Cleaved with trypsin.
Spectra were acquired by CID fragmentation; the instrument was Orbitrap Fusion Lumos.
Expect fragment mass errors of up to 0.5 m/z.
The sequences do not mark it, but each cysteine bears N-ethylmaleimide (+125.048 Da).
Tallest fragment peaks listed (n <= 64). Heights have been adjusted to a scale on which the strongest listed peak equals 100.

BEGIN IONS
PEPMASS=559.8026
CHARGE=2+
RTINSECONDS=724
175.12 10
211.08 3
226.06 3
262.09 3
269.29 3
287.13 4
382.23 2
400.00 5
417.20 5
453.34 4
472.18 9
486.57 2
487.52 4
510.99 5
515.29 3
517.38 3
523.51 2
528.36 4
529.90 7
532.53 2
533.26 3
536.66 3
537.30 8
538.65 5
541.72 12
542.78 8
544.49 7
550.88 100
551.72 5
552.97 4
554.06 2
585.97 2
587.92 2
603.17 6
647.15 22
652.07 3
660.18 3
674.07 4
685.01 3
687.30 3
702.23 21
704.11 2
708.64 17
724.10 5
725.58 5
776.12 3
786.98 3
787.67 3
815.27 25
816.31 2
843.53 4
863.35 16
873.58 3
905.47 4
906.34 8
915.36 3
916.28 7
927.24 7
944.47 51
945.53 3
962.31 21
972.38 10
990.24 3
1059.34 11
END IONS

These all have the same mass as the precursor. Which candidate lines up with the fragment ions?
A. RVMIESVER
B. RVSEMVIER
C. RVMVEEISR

Choice B, RVSEMVIER.

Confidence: near certain
Marked peaks: {"175.12": "y1", "287.13": "y2-NH3", "417.20": "y3", "472.18": "b4", "550.88": "p-H2O²⁺", "603.17": "b5", "647.15": "y5", "702.23": "b6", "815.27": "b7", "816.31": "b7+i", "863.35": "y7", "944.47": "b8", "945.53": "b8+i", "962.31": "y8"}